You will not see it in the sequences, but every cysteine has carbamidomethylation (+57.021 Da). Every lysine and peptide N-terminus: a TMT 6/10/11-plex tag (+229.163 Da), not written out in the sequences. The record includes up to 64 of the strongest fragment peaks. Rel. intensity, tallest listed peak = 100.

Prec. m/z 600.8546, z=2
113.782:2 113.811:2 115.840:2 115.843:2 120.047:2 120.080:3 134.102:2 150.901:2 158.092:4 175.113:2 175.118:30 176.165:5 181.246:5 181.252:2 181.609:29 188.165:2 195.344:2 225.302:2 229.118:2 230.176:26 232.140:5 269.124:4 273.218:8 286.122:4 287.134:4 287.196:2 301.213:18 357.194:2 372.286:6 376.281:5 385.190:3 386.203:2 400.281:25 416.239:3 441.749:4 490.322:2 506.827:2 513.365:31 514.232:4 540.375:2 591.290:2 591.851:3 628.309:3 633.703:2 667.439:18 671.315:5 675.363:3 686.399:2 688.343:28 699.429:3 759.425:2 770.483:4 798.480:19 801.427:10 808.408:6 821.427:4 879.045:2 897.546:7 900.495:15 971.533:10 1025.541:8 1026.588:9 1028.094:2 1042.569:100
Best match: AVLPGMVER - 99%
Mods: only the fixed ones | Chemical formula: C50[13C]4H94N13[15N]O14S | Calculated monoisotopic mass: 1199.6899 Da | Precursor mass error: +3.9 ppm | Matched intensity: 49% | Bonds covered: 8 of 8 | Protein match: NADP-dependent 3-hydroxy acid dehydrogenase YdfG (ydfG, Q8X505) | Protein positions: 116-124 | Protein's organism: Escherichia coli | Observed mass: 1199.695 Da | Residues the ladder does not order: none
Identified fragments:
158.092	y1-NH3
175.118	y1
229.118	int(VE)
286.122	int(PGM)
287.134	y2-NH3
301.213	b1
372.286	a2
385.190	int(PGMV)
386.203	y3-NH3
400.281	b2
441.749	y8-H2O^2+
513.365	b3
514.232	int(PGMVE)
591.290	y5
591.851	p-H2O^2+
667.439	b5
671.315	y6-NH3
688.343	y6
770.483	a6
798.480	b6
801.427	y7
897.546	b7
900.495	y8
1026.588	b8

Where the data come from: The sample was sourced from Escherichia coli. The study tests how a high-abundance recombinant protein (BSA) interferes with quantification of E. coli host cell proteins in TMT-multiplexed carrier-proteome experiments. It compares MS2 and MS3 (SPS with real-time search) acquisition methods and introduces an interference detection channel to flag co-isolation and co-fragmentation. Sample conditions: strain: DH5-alpha; material: cell lysate digest; medium: LB broth. The proteins underwent trypsin digestion. Fragmentation was carried out by HCD, with Orbitrap Fusion as the instrument.